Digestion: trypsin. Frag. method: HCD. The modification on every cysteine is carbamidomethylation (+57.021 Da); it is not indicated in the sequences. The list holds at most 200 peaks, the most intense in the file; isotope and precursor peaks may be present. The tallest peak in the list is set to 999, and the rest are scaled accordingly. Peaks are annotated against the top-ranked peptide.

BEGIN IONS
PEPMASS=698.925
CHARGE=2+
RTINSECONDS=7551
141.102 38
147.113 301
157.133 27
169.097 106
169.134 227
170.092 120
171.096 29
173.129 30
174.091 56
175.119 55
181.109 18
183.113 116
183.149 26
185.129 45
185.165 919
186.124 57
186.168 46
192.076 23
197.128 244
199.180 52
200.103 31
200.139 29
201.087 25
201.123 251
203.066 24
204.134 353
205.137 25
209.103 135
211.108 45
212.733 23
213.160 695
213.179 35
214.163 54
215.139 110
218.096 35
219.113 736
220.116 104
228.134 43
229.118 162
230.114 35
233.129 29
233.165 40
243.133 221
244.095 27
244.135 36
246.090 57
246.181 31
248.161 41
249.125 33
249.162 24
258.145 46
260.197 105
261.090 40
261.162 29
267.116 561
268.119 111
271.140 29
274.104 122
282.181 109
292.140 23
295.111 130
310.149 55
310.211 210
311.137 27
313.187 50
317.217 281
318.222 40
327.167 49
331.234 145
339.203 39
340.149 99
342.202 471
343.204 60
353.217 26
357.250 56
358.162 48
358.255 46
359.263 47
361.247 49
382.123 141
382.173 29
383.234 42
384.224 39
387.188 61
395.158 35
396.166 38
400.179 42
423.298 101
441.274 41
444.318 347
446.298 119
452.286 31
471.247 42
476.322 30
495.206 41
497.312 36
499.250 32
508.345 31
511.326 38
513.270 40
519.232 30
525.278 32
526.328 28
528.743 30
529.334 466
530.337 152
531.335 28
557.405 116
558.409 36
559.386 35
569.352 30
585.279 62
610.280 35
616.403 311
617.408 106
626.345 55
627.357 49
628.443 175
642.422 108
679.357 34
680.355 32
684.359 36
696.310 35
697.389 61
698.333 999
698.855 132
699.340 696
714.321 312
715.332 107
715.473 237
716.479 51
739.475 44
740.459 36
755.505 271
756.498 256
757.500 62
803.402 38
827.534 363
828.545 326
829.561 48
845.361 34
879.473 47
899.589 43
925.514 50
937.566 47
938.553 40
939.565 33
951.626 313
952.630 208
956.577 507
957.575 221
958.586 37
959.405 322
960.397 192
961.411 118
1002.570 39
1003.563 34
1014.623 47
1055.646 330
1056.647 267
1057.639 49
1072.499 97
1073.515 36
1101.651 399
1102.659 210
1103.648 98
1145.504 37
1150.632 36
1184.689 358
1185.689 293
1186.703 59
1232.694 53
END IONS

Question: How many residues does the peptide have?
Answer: Residue count: 13.

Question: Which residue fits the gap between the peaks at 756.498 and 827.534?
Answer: The step is 71.036; alanine (A) has residue mass 71.037 and matches it.

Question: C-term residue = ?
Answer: Residue: lysine (K).

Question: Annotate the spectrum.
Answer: 147.113 y1; 260.197 y2; 331.234 y3; 444.318 y4; 557.405 y5; 628.443 y6; 756.498 y7; 827.534 y8; 956.577 y9; 1055.646 y10; 1184.689 y11; 213.160 b2; 342.202 b3; 441.274 b4; 739.475 y7-NH3; 185.165 a2; 271.140 internal AQA; 313.187 internal QAI; 340.149 internal EVE-H2O; 358.162 internal EVE; 384.224 internal AQAI; 471.247 internal LEVE; 186.168 a2 isotope; 214.163 b2 isotope; 343.204 b3 isotope; 558.409 y5 isotope; 757.500 y7 isotope; 957.575 y9 isotope; 958.586 y9 2nd isotope; 1056.647 y10 isotope; 1185.689 y11 isotope

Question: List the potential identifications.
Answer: VLEVEAQAILALK (confident)

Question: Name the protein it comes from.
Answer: D-arabinose 5-phosphate isomerase (B9G79_14465, A0A1Z3NB16, Bdellovibrio bacteriovorus), residues 11 to 23.

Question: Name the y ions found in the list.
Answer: y1, y2, y3, y4, y5, y6, y7, y8, y9, y10 and y11.

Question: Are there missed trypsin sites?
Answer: It has none.

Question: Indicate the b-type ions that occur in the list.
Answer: b2, b3 and b4.